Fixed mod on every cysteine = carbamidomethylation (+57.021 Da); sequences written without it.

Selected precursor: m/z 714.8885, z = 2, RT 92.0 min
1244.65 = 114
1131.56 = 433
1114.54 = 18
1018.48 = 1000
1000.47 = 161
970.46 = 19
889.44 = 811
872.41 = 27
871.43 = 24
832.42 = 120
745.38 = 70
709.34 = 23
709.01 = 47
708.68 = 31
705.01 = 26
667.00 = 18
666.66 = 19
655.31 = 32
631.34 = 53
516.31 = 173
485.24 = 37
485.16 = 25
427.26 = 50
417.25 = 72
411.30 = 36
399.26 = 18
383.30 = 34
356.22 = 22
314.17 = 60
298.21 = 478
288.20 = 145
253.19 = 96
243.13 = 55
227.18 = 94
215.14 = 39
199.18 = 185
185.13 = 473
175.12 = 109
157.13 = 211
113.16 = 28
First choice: ALLIQ[Deamidated]GSNDVEIR
P(correct): 99%
Other possibilities: nothing close
Elemental formula: C61H105N17O22
Monoisotopic mass: 1427.7620 Da
Bond coverage: 11 of 12
From protein: Collagen alpha-1(II) chain (COL2A1, P02458)
Organism: Homo sapiens
Measured neutral mass: 1427.762 Da
Order not shown by the fragments: A1-L2
Peaks accounted for: 157.13 = a2 | 175.12 = y1 | 185.13 = b2 | 199.18 = internal LL-CO | 215.14 = internal IQ[Deamidated]-CO | 227.18 = internal LL | 243.13 = internal IQ[Deamidated] | 288.20 = y2 | 298.21 = b3 | 356.22 = internal LIQ[Deamidated] | 383.30 = a4 | 411.30 = b4 | 417.25 = y3 | 516.31 = y4 | 631.34 = y5 | 745.38 = y6 | 832.42 = y7 | 871.43 = y8-H2O | 872.41 = y8-NH3 | 889.44 = y8 | 1000.47 = y9-H2O | 1018.48 = y9 | 1114.54 = y10-NH3 | 1131.56 = y10 | 1244.65 = y11

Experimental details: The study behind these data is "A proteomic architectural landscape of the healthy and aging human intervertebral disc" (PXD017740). Sample species: Homo sapiens. Proteins were proteolysed with trypsin. Measured on Orbitrap Fusion Lumos (HCD).